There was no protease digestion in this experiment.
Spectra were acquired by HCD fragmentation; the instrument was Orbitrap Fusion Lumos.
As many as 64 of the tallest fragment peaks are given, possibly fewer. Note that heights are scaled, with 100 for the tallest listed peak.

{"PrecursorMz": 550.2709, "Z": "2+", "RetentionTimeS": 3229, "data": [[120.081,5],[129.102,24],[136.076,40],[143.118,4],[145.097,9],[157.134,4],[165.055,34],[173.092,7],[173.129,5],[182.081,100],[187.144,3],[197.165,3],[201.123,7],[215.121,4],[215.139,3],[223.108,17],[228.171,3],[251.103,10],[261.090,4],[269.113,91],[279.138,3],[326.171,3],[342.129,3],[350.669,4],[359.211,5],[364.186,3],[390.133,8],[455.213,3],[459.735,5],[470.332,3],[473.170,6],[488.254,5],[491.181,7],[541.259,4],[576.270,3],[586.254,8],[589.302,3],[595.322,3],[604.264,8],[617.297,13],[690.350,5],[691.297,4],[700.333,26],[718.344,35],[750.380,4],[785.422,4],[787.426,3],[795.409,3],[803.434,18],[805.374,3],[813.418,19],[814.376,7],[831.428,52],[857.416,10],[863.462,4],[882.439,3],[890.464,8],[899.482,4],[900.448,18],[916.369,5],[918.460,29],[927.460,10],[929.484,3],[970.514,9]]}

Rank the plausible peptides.
KVMEETLSY
Match probability: 99%

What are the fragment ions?
* 182.081 = y1
* 269.113 = y2
* 228.171 = b2
* 359.211 = b3
* 488.254 = b4
* 617.297 = b5
* 718.344 = b6
* 831.428 = b7
* 918.460 = b8
* 459.735 = b8^2+
* 251.103 = y2-H2O
* 364.186 = y3-H2O
* 700.333 = b6-H2O
* 350.669 = b6-H2O^2+
* 813.418 = b7-H2O
* 900.448 = b8-H2O
* 589.302 = a5
* 690.350 = a6
* 803.434 = a7
* 890.464 = a8
* 173.129 = internal LS-CO
* 187.144 = internal TL-CO
* 201.123 = internal LS
* 215.139 = internal TL
* 261.090 = internal ME
* 390.133 = internal MEE
* 491.181 = internal MEET
* 136.076 = imm Y

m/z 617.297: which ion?
m/z: 617.297 | Ion: b5 | Description: the first 5 residues (KVMEE), charge 1+

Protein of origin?
Arginase-1 (ARG1, P05089), residues 210 to 218.

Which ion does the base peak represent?
You are looking at y1 at m/z 182.081, which corresponds to the last residue (Y), charge 1+.

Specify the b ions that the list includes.
b2, b3, b4, b5, b6, b7 and b8.